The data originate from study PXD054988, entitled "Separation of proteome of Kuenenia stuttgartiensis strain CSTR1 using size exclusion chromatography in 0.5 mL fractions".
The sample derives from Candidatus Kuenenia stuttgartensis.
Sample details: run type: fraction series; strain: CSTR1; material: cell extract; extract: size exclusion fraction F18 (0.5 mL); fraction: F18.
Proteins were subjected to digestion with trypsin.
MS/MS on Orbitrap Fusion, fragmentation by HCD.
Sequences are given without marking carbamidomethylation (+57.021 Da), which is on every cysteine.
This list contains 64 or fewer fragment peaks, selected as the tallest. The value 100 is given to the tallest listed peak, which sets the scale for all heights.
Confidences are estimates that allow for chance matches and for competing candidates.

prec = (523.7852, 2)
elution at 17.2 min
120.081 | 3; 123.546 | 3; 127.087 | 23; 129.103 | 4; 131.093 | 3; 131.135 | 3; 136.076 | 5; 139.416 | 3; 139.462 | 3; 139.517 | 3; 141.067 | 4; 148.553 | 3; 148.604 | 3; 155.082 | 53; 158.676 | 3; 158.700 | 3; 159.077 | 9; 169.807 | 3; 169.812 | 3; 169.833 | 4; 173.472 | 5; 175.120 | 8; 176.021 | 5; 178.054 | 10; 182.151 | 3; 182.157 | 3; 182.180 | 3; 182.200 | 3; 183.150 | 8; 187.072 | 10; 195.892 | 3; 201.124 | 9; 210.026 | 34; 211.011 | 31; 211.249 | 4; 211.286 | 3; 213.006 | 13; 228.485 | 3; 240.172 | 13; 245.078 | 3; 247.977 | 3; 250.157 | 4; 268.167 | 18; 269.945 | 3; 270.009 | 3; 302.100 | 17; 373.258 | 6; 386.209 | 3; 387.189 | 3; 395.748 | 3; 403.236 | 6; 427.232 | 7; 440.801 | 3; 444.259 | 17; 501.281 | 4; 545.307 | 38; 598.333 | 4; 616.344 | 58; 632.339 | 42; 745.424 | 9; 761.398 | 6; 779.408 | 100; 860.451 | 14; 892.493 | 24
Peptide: GPIYATPATR
Confidence: confident
Intensity explained: 53%
Cleavages seen: 6 of 9
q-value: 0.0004
Source protein: Metallo-beta-lactamase family protein, RNA-specific (KsCSTR_48160, Q1PVS7)
Location: 81-90
Organism: Kuenenia stuttgartiensis
Measured neutral mass: 1045.556 Da
Order not shown by the fragments: G1-P2, P7-T9
Fragment annotation: 127.087 (a2), 136.076 (immonium Y), 155.082 (b2), 175.120 (y1), 240.172 (a3), 250.157 (b3-H2O), 268.167 (b3), 427.232 (y4-NH3), 444.259 (y4), 545.307 (y5), 598.333 (y6-H2O), 616.344 (y6), 761.398 (y7-H2O), 779.408 (y7), 892.493 (y8)